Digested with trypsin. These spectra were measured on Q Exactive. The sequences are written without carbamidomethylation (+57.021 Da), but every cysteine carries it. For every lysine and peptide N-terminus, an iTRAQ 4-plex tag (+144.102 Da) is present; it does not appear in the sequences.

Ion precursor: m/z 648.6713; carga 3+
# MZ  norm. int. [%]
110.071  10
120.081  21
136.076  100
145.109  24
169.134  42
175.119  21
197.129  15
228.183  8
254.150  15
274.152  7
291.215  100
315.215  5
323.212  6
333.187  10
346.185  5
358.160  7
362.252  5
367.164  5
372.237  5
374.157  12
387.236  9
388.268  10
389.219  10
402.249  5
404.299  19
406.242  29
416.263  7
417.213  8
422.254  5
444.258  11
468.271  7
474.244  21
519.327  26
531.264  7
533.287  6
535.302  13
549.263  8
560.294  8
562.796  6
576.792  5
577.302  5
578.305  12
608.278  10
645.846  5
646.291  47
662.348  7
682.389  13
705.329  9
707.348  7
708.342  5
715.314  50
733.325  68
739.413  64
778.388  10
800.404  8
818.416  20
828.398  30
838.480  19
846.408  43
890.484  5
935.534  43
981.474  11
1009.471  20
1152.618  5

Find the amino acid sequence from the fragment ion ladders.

The precursor ion at m/z 648.6713 carries charge 3+, so its neutral mass is 1942.992 Da.

The y series is read from the C-terminus and starts from water plus a proton (19.018):
y1 291.215: +272.197 = K(+144.10)
y2 406.242: +115.027 = D
y3 519.327: +113.085 = L/I
y4 682.389: +163.062 = Y
y5 739.413: +57.024 = G
y6 838.480: +99.067 = V
y7 935.534: +97.054 = P
The gap from the last y ion to the whole peptide (MH+) is 1008.47, which corresponds to unidentified residues

b ions: N-terminus first, starting mass one proton (1.007):
b(n) 346.185: +345.178 = a gap, perhaps N + S, after taking off the terminal +144.10
b(n) 474.244: +128.059 = Q
b(n) 531.264: +57.020 = G
b(n) 646.291: +115.027 = D
b(n) 733.325: +87.034 = S
b(n) 846.408: +113.083 = L/I
b(n) 1009.471: +163.063 = Y

Together the steps give {345.178}QGDSLYPVGYLDK, with each open stretch written as its mass. I and L are not distinguished.

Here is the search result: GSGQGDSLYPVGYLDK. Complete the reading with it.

345.178: [+144.1021]-GSG, 345.177 by calculation
Peptide mass: 1942.988 Da (calculated).

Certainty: very high, 99%
Assigned peaks: 291.215 [y1 +K] | 406.242 [y2 +D] | 519.327 [y3 +L] | 682.389 [y4 +Y] | 739.413 [y5 +G] | 838.480 [y6 +V] | 935.534 [y7 +P] | 468.271 [y7^2] | 346.185 [b3 +GSG] | 474.244 [b4 +Q] | 531.264 [b5 +G] | 646.291 [b6 +D] | 733.325 [b7 +S] | 846.408 [b8 +L] | 1009.471 [b9 +Y] | 389.219 [y2-NH3] | 333.187 [y4-NH3^2] | 715.314 [b7-H2O] | 828.398 [b8-H2O] | 705.329 [a7] | 818.416 [a8] | 981.474 [a9] | 169.134 [internal PV-CO] | 197.129 [internal PV] | 254.150 [internal PVG] | 417.213 [internal YPVG] | 136.076 [immonium Y] | 145.109 [tag ion]